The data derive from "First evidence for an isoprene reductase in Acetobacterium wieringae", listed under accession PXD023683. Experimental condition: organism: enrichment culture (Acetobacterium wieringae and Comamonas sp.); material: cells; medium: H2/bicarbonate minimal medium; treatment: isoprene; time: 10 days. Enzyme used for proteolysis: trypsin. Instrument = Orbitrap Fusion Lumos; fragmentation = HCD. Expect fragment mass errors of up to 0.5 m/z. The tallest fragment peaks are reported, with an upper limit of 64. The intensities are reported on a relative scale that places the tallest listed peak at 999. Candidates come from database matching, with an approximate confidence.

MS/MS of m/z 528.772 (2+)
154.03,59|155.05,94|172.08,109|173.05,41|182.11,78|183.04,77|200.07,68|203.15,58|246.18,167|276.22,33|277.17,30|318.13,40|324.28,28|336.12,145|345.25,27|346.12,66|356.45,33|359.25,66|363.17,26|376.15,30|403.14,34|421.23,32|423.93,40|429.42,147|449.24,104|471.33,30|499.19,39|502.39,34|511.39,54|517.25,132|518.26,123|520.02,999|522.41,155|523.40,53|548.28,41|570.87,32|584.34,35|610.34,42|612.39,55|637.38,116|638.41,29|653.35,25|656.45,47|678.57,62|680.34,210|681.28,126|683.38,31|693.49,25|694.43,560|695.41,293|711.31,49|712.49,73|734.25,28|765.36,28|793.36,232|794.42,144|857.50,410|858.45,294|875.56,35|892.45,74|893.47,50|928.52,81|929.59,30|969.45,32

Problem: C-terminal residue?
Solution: Lysine (K)

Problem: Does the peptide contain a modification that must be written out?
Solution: The answer is no.

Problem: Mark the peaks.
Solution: 172.08: a2+; 182.11: b2-H2O+; 200.07: b2+; 246.18: y2+; 345.25: b3-H2O+; 346.12: b3-NH3+; 359.25: y3+; 363.17: b3+; 403.14: b4-NH3+; 429.42: y7++; 517.25: b5-H2O+; 520.02: precursor-H2O++; 522.41: y4+; 523.40: y4+ isotope; 637.38: y5+; 638.41: y5+ isotope; 680.34: b6-H2O+; 694.43: y6+; 695.41: y6+ isotope; 793.36: b7-H2O+; 857.50: y7+; 892.45: b8-H2O+; 928.52: y8+; 929.59: y8+ isotope

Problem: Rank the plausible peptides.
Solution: QAYGDYLVK
How sure: 0.99

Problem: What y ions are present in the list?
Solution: y2, y3, y4, y5, y6, y7 and y8.

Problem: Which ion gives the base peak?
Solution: The signal at m/z 520.02 is annotated precursor-H2O++: the whole peptide after loss of water.

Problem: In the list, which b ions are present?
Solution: b2 and b3.